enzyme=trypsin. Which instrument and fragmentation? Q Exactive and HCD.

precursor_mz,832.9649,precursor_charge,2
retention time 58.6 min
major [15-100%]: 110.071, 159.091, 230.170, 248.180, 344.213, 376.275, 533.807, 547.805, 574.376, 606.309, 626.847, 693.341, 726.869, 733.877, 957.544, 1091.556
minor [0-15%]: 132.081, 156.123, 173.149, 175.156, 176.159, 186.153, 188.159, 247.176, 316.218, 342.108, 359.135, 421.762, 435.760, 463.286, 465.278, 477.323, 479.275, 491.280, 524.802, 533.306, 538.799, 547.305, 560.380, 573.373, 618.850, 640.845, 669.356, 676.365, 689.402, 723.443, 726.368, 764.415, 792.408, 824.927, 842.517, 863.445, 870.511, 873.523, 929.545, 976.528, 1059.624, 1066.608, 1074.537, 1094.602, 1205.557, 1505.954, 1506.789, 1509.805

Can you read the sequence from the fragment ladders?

Precursor m/z 832.9649 at 2+ works out to 1663.915 Da neutral mass.

y-ion series, C-terminus onward, starting at 19.018 (water plus a proton):
y1 376.275: +357.257 = K(+229.16)
y2 477.323: +101.048 = T
y3 574.376: +97.053 = P
y4 689.402: +115.026 = D
y6 873.523: +184.121 = a gap consistent with A + L/I
y8 1059.624: +186.101 = a gap consistent with S + V
Gap from the last y ion to MH+: 605.30 = an unassigned stretch

Take a proton (1.007) as the start and read the b series from the N-terminus:
b1 344.213: +343.206 = N with the terminal +229.16
b2 491.280: +147.067 = F
b3 606.309: +115.029 = D
b4 693.341: +87.032 = S
b5 792.408: +99.067 = V
b6 863.445: +71.037 = A
b7 976.528: +113.083 = L/I
b8 1091.556: +115.028 = D
Spacing between the final b ion and MH+ minus water: 555.36 = an unassigned stretch

The peptide (tmt)-NFDSVALDPTK(tmt) is the match, with a theoretical mass of 1663.919 Da. The masses do not tell L from I, so that choice is not read from the ladders.

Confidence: 0.99
Fragment ions: 376.275 [y_1+]; 477.323 [y_2+]; 574.376 [y_3+]; 689.402 [y_4+]; 873.523 [y_6+]; 1059.624 [y_8+]; 344.213 [b_1+]; 491.280 [b_2+]; 606.309 [b_3+]; 693.341 [b_4+]; 792.408 [b_5+]; 863.445 [b_6+]; 976.528 [b_7+]; 1091.556 [b_8+]; 1074.537 [b_8-NH3+]; 316.218 [a_1+]; 463.286 [a_2+]; 764.415 [a_5+]; 230.170 [tag ion]